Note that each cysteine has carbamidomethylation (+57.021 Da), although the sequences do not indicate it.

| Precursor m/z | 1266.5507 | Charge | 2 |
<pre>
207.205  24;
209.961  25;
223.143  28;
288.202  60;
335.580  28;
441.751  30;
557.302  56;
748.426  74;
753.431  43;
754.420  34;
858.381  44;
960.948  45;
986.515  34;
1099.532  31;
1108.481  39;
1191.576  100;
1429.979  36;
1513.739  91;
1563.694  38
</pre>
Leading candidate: DGM(ox)EYPFIGEGEPHVDGEPGDLR
Estimated probability: 0.90
Other possibilities: none
Elemental formula: C109H158N28O40S
Calculated mass: 2531.0911 Da
Mass error: -1.7 ppm
Matched intensity: 40%
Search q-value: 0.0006
Protein's organism: Homo sapiens
Ion assignments:
- y11, 1191.576
- y2, 288.202
- y5, 557.302
- y18++, 960.948
- y8, 858.381
- y15, 1563.694

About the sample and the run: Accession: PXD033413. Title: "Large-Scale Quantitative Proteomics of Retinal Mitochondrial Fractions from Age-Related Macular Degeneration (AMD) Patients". Taxon: Homo sapiens. The sample: material: retinal pigment epithelium, organelle-enriched fraction; clinical group: early AMD (Minnesota Grading System stage 2). Peptides were produced with trypsin as the protease. Which instrument? Orbitrap Fusion Lumos.